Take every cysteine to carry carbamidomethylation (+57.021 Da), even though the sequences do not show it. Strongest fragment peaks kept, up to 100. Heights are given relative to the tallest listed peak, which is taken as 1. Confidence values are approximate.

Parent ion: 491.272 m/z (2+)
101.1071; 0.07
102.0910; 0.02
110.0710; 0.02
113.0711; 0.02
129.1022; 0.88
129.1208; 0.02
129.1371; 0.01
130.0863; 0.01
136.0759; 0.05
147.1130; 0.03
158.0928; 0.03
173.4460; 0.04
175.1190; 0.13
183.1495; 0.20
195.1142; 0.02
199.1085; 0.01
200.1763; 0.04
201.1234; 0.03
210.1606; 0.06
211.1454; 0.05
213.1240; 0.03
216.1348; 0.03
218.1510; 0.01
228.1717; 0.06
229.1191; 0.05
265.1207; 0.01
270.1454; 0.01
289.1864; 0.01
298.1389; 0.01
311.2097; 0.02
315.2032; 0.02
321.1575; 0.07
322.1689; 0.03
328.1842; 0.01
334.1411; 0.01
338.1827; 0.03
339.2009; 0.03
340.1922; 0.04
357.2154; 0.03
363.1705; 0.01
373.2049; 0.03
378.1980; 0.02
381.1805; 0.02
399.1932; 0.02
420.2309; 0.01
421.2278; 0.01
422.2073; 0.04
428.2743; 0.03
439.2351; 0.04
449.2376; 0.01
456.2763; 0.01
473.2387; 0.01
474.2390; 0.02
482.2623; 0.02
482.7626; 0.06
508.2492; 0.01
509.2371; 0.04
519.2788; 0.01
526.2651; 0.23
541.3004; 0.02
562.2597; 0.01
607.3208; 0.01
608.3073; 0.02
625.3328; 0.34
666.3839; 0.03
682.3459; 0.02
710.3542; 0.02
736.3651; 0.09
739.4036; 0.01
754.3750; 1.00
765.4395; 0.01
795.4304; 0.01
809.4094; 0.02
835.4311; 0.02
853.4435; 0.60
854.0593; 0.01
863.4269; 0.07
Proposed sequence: KVEVSTYR
Probability correct: 0.99
Monoisotopic mass: 980.5291 Da
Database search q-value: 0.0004
Measured neutral mass: 980.529 Da
Peak annotations: a1 = 101.1071 | Y immonium = 136.0759 | y1-NH3 = 158.0928 | y1 = 175.1190 | a2 = 200.1763 | VE-CO internal = 201.1234 | b2-H2O = 210.1606 | b2-NH3 = 211.1454 | b2 = 228.1717 | VE internal = 229.1191 | TY internal = 265.1207 | y2-NH3 = 321.1575 | y2 = 338.1827 | b3-H2O = 339.2009 | b3-NH3 = 340.1922 | b3 = 357.2154 | y3-NH3 = 422.2073 | y3 = 439.2351 | b4 = 456.2763 | p-H2O++ = 482.2623 | p-NH3++ = 482.7626 | y4-H2O = 508.2492 | y4-NH3 = 509.2371 | y4 = 526.2651 | y5-H2O = 607.3208 | y5-NH3 = 608.3073 | y5 = 625.3328 | y6-H2O = 736.3651 | y6 = 754.3750 | y7-H2O = 835.4311 | y7 = 853.4435

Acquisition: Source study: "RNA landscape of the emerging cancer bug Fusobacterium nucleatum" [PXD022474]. Organism of origin: Fusobacterium nucleatum subsp. nucleatum ATCC 23726. Sample details: strain: ATCC 23726. For digestion, trypsin was used. How were the spectra acquired? On Orbitrap Fusion, using HCD.